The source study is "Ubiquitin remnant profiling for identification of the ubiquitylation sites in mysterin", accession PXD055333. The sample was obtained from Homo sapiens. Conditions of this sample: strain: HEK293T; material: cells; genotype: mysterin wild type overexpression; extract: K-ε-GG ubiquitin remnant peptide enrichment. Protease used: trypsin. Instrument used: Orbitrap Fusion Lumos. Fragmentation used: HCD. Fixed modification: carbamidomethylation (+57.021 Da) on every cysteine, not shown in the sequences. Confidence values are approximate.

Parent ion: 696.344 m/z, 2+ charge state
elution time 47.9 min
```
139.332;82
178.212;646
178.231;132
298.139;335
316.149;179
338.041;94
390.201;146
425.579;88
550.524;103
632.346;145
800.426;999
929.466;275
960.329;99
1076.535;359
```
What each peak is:
390.201,y4
800.426,y7 +PAK(gg)
929.466,y8 +E
1076.535,y9 +F
316.149,b3 +DSI
298.139,b3-H2O
Matches: {"DSIFEPAK(gg)GGEK": "very likely, 90%"}
PTMs: a diglycine remnant of ubiquitin on K8
Chemical formula: C60H94N16O22
Calculated monoisotopic mass: 1390.6729 Da
Bonds covered: 4 of 11
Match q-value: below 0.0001
Source protein: Double-stranded RNA-specific adenosine deaminase (ADAR, P55265)
Measured neutral mass: 1390.673 Da